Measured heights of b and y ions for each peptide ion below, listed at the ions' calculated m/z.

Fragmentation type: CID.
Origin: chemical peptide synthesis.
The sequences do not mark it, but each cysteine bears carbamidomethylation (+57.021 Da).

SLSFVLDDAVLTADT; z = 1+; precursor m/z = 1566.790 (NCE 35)
mz 1047.5356 abund 100 <b10>, mz 1447.7314 abund 96 <b14>, mz 1160.6198 abund 86 <b11>, mz 1261.6675 abund 86 <b12>
mz 1332.7046 abund 66 <b13>, mz 948.4673 abund 34 <b9>, mz 1033.5048 abund 12 <y10>, mz 1132.5732 abund 12 <y11>
mz 877.4302 abund 10 <b8>, mz 920.4207 abund 6 <y9>, mz 1366.6737 abund 6 <y13>, mz 647.3763 abund 4 <b6>
mz 762.4033 abund 4 <b7>, mz 805.3938 abund 2 <y8>, mz 1279.6416 abund 2 <y12>

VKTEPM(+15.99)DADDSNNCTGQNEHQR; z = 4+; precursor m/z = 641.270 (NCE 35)
mz 837.8297 abund 100 <y14²⁺>, mz 702.3491 abund 72 <b6>, mz 780.3162 abund 32 <y13²⁺>, mz 722.8027 abund 30 <y12²⁺>
mz 622.2653 abund 28 <y10²⁺>, mz 565.2438 abund 26 <y9²⁺>, mz 444.7102 abund 25 <b8²⁺>, mz 559.7372 abund 25 <b10²⁺>
mz 603.2532 abund 25 <b11²⁺>, mz 679.2867 abund 22 <y11²⁺>, mz 778.9697 abund 20 <y20³⁺>, mz 930.8617 abund 19 <y16²⁺>
mz 458.2609 abund 17 <b4>, mz 485.2285 abund 17 <y8²⁺>, mz 620.9102 abund 16 <y16³⁺>, mz 873.3483 abund 16 <y15²⁺>
mz 409.1917 abund 13 <b7²⁺>, mz 847.8353 abund 13 <b15²⁺>, mz 482.2043 abund 12 <y12³⁺>, mz 351.6782 abund 10 <b6²⁺>
mz 440.2365 abund 9 <y3>, mz 558.8889 abund 9 <y14³⁺>, mz 817.3760 abund 9 <b7>, mz 502.2237 abund 7 <b9²⁺>
mz 796.6536 abund 7 <b21³⁺>, mz 415.1793 abund 6 <y10³⁺>, mz 582.5679 abund 6 <y15³⁺>, mz 717.2961 abund 6 <b13²⁺>
mz 811.3806 abund 6 <y6>, mz 888.4131 abund 6 <b8>, mz 228.1707 abund 4 <b2>, mz 342.1646 abund 4 <y5²⁺>
mz 555.3137 abund 4 <b5>, mz 569.2791 abund 4 <y4>, mz 660.2747 abund 4 <b12²⁺>, mz 669.9221 abund 4 <y17³⁺>
mz 745.2872 abund 4 <y19³⁺>, mz 821.6680 abund 4 <y21³⁺>, mz 868.4020 abund 4 <y7>, mz 1118.4670 abund 4 <b10>
mz 303.1775 abund 3 <y2>, mz 520.5466 abund 3 <y13³⁺>, mz 683.3220 abund 3 <y5>, mz 997.3967 abund 3 <b18²⁺>
mz 1003.4401 abund 3 <b9>, mz 1052.9058 abund 3 <y18²⁺>, mz 434.7047 abund 1 <y7²⁺>, mz 453.1936 abund 1 <y11³⁺>
mz 753.9674 abund 1 <b20³⁺>, mz 876.3460 abund 1 <b16²⁺>, mz 1004.3794 abund 1 <y17²⁺>, mz 1319.5420 abund 1 <b12>

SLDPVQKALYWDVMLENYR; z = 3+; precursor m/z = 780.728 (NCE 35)
mz 581.2678 abund 100 <y4>, mz 825.3923 abund 87 <y6>, mz 694.3519 abund 80 <y5>, mz 758.3958 abund 76 <b13²⁺>
mz 823.9160 abund 64 <b14²⁺>, mz 880.4580 abund 60 <b15²⁺>, mz 708.8615 abund 42 <b12²⁺>, mz 944.9793 abund 42 <b16²⁺>
mz 1002.0008 abund 35 <b17²⁺>, mz 452.2252 abund 33 <y3>, mz 1013.0168 abund 30 <y16²⁺>, mz 1039.4877 abund 27 <y8>
mz 651.3481 abund 25 <b11²⁺>, mz 924.4608 abund 24 <y7>, mz 1070.5303 abund 24 <y17²⁺>, mz 1115.6095 abund 20 <b10>
mz 952.5462 abund 18 <b9>, mz 1083.5325 abund 18 <b18²⁺>, mz 613.2872 abund 13 <y9²⁺>, mz 338.1823 abund 12 <y2>
mz 558.3084 abund 11 <b10²⁺>, mz 1225.5670 abund 8 <y9>, mz 462.7340 abund 7 <y7²⁺>, mz 640.3301 abund 6 <b6>
mz 768.4250 abund 6 <b7>, mz 914.9562 abund 6 <y14²⁺>, mz 316.1503 abund 5 <b3>, mz 476.7767 abund 5 <b9²⁺>
mz 839.4622 abund 5 <b8>, mz 751.3608 abund 4 <y11²⁺>, mz 1301.6888 abund 3 <b11>, mz 1388.6304 abund 3 <y10>
mz 413.2031 abund 2 <b4>, mz 512.2715 abund 2 <b5>, mz 520.2475 abund 2 <y8²⁺>, mz 786.8794 abund 2 <y12²⁺>
mz 850.9269 abund 2 <y13²⁺>, mz 964.4904 abund 2 <y15²⁺>, mz 1416.7158 abund 2 <b12>, mz 1515.7842 abund 2 <b13>

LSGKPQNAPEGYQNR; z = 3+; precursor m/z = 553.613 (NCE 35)
mz 432.2039 abund 100 <y7²⁺>, mz 863.4006 abund 67 <y7>, mz 729.8578 abund 46 <y13²⁺>, mz 796.4312 abund 39 <b8>
mz 398.7192 abund 35 <b8²⁺>, mz 773.3738 abund 30 <y14²⁺>, mz 637.3052 abund 22 <y5>, mz 511.7669 abund 10 <b10²⁺>
mz 467.7225 abund 9 <y8²⁺>, mz 766.3478 abund 8 <y6>, mz 524.7440 abund 7 <y9²⁺>, mz 725.3940 abund 6 <b7>
mz 201.1234 abund 5 <b2>, mz 363.2007 abund 5 <b7²⁺>, mz 447.2456 abund 5 <b9²⁺>, mz 540.2776 abund 5 <b11²⁺>
mz 580.2838 abund 5 <y4>, mz 611.3511 abund 5 <b6>, mz 417.2205 abund 4 <y3>, mz 386.2398 abund 3 <b4>
mz 289.1619 abund 2 <y2>, mz 621.8093 abund 2 <b12²⁺>, mz 685.8386 abund 1 <b13²⁺>